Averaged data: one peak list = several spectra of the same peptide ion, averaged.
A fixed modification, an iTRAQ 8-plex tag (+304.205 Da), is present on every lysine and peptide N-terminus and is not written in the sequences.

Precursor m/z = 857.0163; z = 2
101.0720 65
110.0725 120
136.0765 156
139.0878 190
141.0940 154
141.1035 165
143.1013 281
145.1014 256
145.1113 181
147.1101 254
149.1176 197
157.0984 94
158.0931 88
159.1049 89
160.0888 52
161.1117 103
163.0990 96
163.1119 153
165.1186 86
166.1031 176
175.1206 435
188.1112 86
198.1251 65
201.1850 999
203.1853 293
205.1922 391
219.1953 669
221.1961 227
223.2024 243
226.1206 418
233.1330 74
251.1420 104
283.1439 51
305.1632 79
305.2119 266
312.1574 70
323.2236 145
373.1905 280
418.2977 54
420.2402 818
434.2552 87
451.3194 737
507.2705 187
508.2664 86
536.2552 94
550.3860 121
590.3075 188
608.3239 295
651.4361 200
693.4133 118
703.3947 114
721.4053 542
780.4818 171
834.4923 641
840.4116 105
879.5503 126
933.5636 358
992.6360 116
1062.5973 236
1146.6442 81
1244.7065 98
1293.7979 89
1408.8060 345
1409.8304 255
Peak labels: 305.21 [whole tag], 420.24 [b1], 451.32 [y1], 507.27 [b2], 508.27 [b2 13C], 550.39 [y2], 590.31 [b3-H2O], 608.32 [b3], 651.44 [y3], 693.41 [a4], 703.39 [b4-H2O], 721.41 [b4], 780.48 [y4], 834.49 [b5], 879.55 [y5], 933.56 [b6], 992.64 [y6], 1062.60 [b7], 1244.71 [b9-H2O], 1293.80 [y9]
Proposed peptide: DSTLLVETVK
Chance of being right: 0.99
Lower-ranked matches: none close
Monoisotopic mass: 1712.0181 Da; Explained intensity: 39%; Cleavages seen: 9 of 9; Protein: Protein/nucleic acid deglycase 3 (yajL, Q46948); Protein positions: 84-93; Protein's organism: Escherichia coli; Order taken from the database: none

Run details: The sample under study is from Escherichia coli. Dissociation method: HCD.